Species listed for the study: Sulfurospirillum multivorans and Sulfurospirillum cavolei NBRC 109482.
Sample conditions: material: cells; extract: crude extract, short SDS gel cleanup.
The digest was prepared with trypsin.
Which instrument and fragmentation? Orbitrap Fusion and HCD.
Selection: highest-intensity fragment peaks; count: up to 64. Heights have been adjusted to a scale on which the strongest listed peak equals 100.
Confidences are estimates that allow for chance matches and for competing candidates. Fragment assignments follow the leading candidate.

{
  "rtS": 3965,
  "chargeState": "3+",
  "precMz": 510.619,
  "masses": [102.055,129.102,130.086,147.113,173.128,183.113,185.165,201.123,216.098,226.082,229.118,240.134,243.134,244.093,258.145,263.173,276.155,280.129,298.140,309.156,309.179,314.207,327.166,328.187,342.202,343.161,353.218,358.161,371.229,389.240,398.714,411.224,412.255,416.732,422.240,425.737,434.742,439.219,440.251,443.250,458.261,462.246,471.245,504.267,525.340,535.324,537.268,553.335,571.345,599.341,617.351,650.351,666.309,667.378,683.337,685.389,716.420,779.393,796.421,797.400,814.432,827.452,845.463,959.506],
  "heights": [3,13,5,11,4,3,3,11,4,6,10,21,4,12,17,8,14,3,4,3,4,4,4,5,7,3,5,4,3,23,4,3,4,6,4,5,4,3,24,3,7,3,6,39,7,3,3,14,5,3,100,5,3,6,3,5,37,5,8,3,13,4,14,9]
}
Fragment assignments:
617.351  y5
504.267  y4
716.420  y6
440.251  b4-H2O
389.240  y3
240.134  b2-H2O
258.145  b2
553.335  b5-H2O
276.155  y2
845.463  y7
129.102  y1-H2O
814.432  b7
244.093  int. NE
147.113  y1
201.123  int. SL
229.118  int. EV
959.506  y8
796.421  b7-H2O
342.202  int. EVL
458.261  b4
667.378  b6-H2O
226.082  int. NE-H2O
471.245  int. LDLE
685.389  b6
328.187  int. VLD
130.086  y1-NH3
571.345  b5
309.179  y5^2
216.098  int. NE-CO
398.714  b7-H2O^2
327.166  b3-H2O
243.134  int. LE
358.161  int. DLE
314.207  int. SLI
827.452  y7-H2O
173.128  int. SL-CO
371.229  y3-H2O
343.161  int. NEV
797.400  b7-NH3
183.113  int. SL-H2O
102.055  a1
599.341  y5-H2O
First choice: EKSLINEVLDLEK (prob. 99%)
Mods: none
Elemental formula: C67H116N16O24
Intensity explained: 84%
Cleavages seen: 10 of 12
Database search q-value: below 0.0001
From protein: 3-amino-5-hydroxybenzoic acid synthase family protein (SMUL_1930, A0AA86E021)
Residues: 15-27
Neutral mass: 1528.835 Da